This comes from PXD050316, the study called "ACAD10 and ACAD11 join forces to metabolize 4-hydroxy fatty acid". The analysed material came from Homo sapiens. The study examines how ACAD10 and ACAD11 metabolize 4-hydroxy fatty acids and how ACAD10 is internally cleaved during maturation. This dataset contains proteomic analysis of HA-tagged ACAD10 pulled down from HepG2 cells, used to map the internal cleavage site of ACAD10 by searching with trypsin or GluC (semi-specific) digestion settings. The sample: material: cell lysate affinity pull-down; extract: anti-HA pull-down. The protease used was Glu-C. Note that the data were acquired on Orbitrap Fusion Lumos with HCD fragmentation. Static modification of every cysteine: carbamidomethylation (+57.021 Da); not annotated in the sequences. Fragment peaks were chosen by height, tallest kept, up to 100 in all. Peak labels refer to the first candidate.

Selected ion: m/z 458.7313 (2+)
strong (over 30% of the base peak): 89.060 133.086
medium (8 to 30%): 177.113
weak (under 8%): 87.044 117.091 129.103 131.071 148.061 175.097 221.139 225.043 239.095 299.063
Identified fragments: y1+ at 148.06
Best candidate: [Gln->pyro-Glu]-QALRMSVE 60%
Observed mass: 915.448 Da